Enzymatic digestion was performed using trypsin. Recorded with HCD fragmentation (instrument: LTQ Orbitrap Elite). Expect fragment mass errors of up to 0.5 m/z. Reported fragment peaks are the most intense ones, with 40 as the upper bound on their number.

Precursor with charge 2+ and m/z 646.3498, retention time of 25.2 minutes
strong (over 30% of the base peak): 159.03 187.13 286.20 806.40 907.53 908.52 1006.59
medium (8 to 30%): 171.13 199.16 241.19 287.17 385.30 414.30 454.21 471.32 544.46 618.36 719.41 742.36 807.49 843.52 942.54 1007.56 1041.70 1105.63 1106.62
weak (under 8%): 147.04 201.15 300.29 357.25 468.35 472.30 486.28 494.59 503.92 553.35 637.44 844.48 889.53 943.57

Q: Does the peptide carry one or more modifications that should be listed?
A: Yes. To report: oxidation on M8.

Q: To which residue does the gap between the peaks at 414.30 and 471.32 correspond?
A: The spacing comes out at 57.02. That corresponds to glycine (G), residue mass 57.02.

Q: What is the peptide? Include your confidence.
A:
1. SVVVTSTM[+15.9949]GPGIK, almost certain

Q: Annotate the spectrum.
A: 147.04 y1, 159.03 a2, 187.13 b2, 286.20 b3, 300.29 y3-NH3, 357.25 a4, 385.30 b4, 414.30 y4, 454.21 y9^2 or y5-NH3, 468.35 b5-H2O, 471.32 y5, 472.30 y5 13C, 486.28 b5, 503.92 y10^2, 544.46 y11-H2O^2, 553.35 y11^2, 618.36 y6, 637.44 precursor-H2O^2, 719.41 y7, 806.40 y8, 807.49 y8 13C, 889.53 y9-H2O, 907.53 y9, 908.52 y9 13C, 1006.59 y10, 1007.56 y10 13C, 1105.63 y11, 1106.62 y11 13C

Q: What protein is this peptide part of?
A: Large ribosomal subunit protein uL1 (rplA, B8I5M9, Ruminiclostridium cellulolyticum), residues 211 to 223.